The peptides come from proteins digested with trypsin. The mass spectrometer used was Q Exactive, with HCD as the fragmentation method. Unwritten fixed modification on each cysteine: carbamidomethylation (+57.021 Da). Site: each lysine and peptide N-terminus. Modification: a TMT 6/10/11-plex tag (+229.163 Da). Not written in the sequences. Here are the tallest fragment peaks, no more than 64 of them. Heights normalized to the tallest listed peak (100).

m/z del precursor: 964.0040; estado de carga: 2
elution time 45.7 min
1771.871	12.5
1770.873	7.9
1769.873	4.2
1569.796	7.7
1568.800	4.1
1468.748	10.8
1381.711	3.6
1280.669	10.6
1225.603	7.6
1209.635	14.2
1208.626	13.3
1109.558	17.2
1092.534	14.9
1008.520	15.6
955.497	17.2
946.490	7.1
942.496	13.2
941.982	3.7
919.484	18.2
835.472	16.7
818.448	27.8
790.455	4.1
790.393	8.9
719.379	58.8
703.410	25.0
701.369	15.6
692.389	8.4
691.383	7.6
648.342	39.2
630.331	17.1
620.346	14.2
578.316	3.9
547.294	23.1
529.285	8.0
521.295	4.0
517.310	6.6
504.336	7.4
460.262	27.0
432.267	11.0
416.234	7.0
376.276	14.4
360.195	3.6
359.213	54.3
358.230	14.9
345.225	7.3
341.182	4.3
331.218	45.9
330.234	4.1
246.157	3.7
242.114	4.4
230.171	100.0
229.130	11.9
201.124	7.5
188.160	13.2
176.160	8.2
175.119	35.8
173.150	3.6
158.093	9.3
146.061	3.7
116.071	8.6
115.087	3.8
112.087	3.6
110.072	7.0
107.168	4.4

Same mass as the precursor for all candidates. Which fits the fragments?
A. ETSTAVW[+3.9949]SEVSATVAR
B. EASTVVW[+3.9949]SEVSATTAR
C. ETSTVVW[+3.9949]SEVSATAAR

The answer is ETSTAVW[+3.9949]SEVSATVAR, option A. The b and y ion matches total 16 for A, 4 for B and 7 for C.

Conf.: fairly confident, 90%
Fragment assignments:
imm. R-NH3	112.087
y1-NH3+	158.093
y1+	175.119
internal TV	201.124
y2-NH3+	229.130
intact tag	230.171
y2+	246.157
a1+	331.218
y3+	345.225
b1+	359.213
a2+	432.267
b2+	460.262
y5+	517.310
b3-H2O+	529.285
b3+	547.294
a4+	620.346
b4-H2O+	630.331
b4+	648.342
a5+	691.383
b5-H2O+	701.369
y7+	703.410
b5+	719.379
a6+	790.455
b6+	818.448
y9+	919.484
parent-NH3++	955.497
b7+	1008.520
y10-NH3+	1092.534
y10+	1109.558
y11+	1208.626
y11+ iso1	1209.635
y15+	1568.800
y15+ iso1	1569.796